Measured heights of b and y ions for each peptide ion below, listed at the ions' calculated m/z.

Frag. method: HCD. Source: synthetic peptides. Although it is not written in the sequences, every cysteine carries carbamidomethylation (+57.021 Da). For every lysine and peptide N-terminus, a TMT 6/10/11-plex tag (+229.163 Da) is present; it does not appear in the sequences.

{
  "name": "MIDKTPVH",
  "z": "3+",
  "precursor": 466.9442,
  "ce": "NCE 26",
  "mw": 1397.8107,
  "mz": [156.077,352.198,361.211,405.755,473.793,474.295,524.317,572.844,589.322,622.378],
  "y": [39.0,4.0,1.0,2.0,6.0,3.0,25.0,3.0,6.0,100.0],
  "annotation": ["y1","y3","b1","y5++","b4++","b2","b5++","b6++","b3","b7++"]
}

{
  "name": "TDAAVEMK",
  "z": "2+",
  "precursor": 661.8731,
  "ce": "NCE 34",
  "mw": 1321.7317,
  "mz": [331.218,376.276,446.245,507.316,517.282,588.319,636.359,687.387,735.427,806.464,816.430,877.501,947.471,992.528],
  "y": [15.0,44.0,100.0,66.0,27.0,60.0,64.0,39.0,15.0,16.0,58.0,80.0,27.0,34.0],
  "annotation": ["b1","y1","b2","y2","b3","b4","y3","b5","y4","y5","b6","y6","b7","y7"]
}

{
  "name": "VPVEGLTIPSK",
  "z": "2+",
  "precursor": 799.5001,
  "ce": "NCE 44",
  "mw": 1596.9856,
  "mz": [329.239,376.276,426.291,463.308,525.360,560.361,654.402,673.445,711.424,774.492,824.508,925.556,944.598,1038.640,1073.640,1269.762],
  "y": [82.0,28.0,5.0,9.0,5.0,100.0,5.0,10.0,6.0,5.0,5.0,6.0,3.0,1.0,2.0,3.0],
  "annotation": ["b1","y1","b2","y2","b3","y3","b4","y4","b5","y5","b6","b7","y7","b8","y8","y10"]
}

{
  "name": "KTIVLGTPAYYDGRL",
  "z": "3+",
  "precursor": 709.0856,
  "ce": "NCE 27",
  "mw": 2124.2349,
  "mz": [294.218,344.742,345.224,401.284,450.818,460.251,477.738,507.360,528.261,535.871,586.394,623.315,670.439,751.971,786.378,801.560,857.415,891.016,900.628,954.468,1013.712,1055.516,1070.734,1112.537,1171.781,1225.621,1324.690],
  "y": [6.0,11.0,77.0,51.0,69.0,4.0,30.0,62.0,4.0,38.0,100.0,6.0,20.0,8.0,6.0,2.0,4.0,23.0,3.0,26.0,2.0,3.0,2.0,12.0,7.0,6.0,4.0],
  "annotation": ["b1++","b2++","y3","b3++","b4++","y4","y8++","b5++","y9++","b6++","b7++","y5","b9++","b10++","y6","b3","y7","b12++","b4","y8","b5","y9","b6","y10","b7","y11","y12"]
}

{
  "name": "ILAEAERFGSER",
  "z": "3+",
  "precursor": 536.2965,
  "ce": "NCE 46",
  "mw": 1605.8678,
  "mz": [175.119,304.162,343.254,376.196,391.194,440.717,448.215,456.338,476.236,506.803,527.375,540.757,576.276,595.283,608.848,632.818,652.364,656.418,716.885,727.455,751.385,856.498,951.464,1151.544],
  "y": [100.0,7.0,72.0,15.0,8.0,2.0,43.0,75.0,18.0,6.0,65.0,2.0,6.0,51.0,3.0,11.0,2.0,59.0,3.0,17.0,1.0,8.0,1.0,1.0],
  "annotation": ["y1","y2","b1","y6++","y3","y7++","y4","b2","y8++","b7++","b3","y9++","y10++","y5","b9++","y11++","b10++","b4","b11++","b5","y6","b6","y8","y10"]
}

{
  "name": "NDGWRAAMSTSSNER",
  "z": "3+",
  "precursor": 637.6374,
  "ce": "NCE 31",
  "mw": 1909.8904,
  "mz": [175.119,429.725,459.240,516.262,592.269,660.322,693.316,703.838,726.836,747.354,780.348,804.375,868.897,911.389,1053.463],
  "y": [33.3,25.0,58.3,8.3,8.3,8.3,8.3,16.7,100.0,8.3,25.0,16.7,25.0,8.3,8.3],
  "annotation": ["y1","b5++","b2","b3","y5","b10++","y6","b11++","y13++","b12++","y7","b13++","b14++","y8","y10"]
}

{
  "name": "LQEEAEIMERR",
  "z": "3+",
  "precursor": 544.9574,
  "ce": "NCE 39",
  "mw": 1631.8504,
  "mz": [166.114,175.119,230.635,296.155,331.220,343.254,352.697,417.219,452.737,460.263,471.313,517.258,581.780,591.303,600.355,645.809,704.387,729.398,729.877,800.435,833.430,904.467,929.478,1033.510,1042.562,1162.552,1173.602,1302.645],
  "y": [99.0,100.0,4.0,11.0,20.0,43.0,66.0,6.0,49.0,9.0,60.0,17.0,6.0,21.0,77.0,15.0,11.0,73.0,18.0,40.0,5.0,4.0,45.0,2.0,7.0,2.0,2.0,6.0],
  "annotation": ["y2++","y1","y3++","y4++","y2","b1","y5++","y6++","y7++","y3","b2","y8++","y9++","y4","b3","y10++","y5","b4","b10++","b5","y6","y7","b6","y8","b7","y9","b8","b9"]
}

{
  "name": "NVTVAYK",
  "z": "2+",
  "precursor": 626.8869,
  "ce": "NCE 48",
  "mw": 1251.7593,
  "mz": [344.213,376.276,443.282,539.339,544.329,610.376,643.398,709.445,714.435,810.492],
  "y": [100.0,33.0,40.0,27.0,58.0,25.0,26.0,7.0,14.0,8.0],
  "annotation": ["b1","y1","b2","y2","b3","y3","b4","y4","b5","y5"]
}

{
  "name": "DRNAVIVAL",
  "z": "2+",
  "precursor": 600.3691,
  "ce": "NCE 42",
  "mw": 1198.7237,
  "mz": [132.102,203.139,343.693,345.197,393.227,449.769,499.303,501.298,534.822,615.341,686.378,785.447,855.541,898.531,997.599],
  "y": [18.2,19.2,45.5,5.1,100.0,80.8,30.3,3.0,6.1,2.0,10.1,36.4,3.0,23.2,4.0],
  "annotation": ["y1","y2","b4++","b1","b5++","b6++","b7++","b2","b8++","b3","b4","b5","y8","b6","b7"]
}

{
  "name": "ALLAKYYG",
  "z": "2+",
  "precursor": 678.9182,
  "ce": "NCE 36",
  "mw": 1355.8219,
  "mz": [301.207,414.291,478.339,527.375,559.871,598.413,641.402,759.424,830.461,943.545,1056.629],
  "y": [100.0,91.0,51.0,85.0,80.0,57.0,63.0,37.0,47.0,63.0,23.0],
  "annotation": ["b1","b2","b5++","b3","b6++","b4","b7++","y4","y5","y6","y7"]
}